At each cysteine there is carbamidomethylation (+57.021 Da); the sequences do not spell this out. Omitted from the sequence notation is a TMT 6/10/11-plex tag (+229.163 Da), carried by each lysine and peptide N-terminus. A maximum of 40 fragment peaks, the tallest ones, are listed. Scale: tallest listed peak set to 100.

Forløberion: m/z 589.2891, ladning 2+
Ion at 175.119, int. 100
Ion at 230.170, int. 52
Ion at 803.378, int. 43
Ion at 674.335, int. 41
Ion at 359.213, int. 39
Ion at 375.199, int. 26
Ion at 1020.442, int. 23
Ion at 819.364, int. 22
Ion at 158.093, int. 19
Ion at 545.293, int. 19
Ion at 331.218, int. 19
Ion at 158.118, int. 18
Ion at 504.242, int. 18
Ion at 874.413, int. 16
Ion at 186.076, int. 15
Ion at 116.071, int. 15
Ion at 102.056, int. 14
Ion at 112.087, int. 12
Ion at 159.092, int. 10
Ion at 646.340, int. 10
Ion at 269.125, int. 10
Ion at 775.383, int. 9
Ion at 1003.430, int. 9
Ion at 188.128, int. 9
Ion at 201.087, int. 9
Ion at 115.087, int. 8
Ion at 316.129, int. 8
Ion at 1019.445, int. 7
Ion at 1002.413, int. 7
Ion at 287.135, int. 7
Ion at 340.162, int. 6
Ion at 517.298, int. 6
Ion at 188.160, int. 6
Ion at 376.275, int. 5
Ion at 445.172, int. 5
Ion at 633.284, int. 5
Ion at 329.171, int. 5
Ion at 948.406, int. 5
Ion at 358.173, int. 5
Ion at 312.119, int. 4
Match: EWEEAER
Confidence: 99%
Elemental formula: C48[13C]4H77N12[15N]O18 | Monoisotopic mass: 1176.5614 Da | Error: +1.9 ppm | Bonds covered: 6 of 6 | From protein: Amyloid-beta precursor protein (App, P12023) | Taxon: Mus musculus
Peak assignments:
ion	m/z
Imm-E	102.056
Imm-R-NH3	112.087
y1-NH3	158.093
Imm-W	159.092
y1	175.119
int EA	201.087
intact tag	230.170
y2-NH3	287.135
int WE	316.129
a1	331.218
y3-NH3	358.173
b1	359.213
y3	375.199
int WEE	445.172
y4	504.242
a2	517.298
b2	545.293
y5	633.284
a3	646.340
b3	674.335
a4	775.383
b4	803.378
y6	819.364
b5	874.413

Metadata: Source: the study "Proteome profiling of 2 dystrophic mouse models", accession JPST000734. Sample source (organism): Mus musculus. Experimental condition: strain: C57BL/6 background; material: tibialis anterior muscle; health: mixed: healthy and Duchenne muscular dystrophy models; multiplexed genotypes: wild type, mdx, mdx52 (3 mice each); fraction: IEF fraction 23. Peptides were produced with trypsin as the protease. MS instrument: Q Exactive | fragmentation: HCD.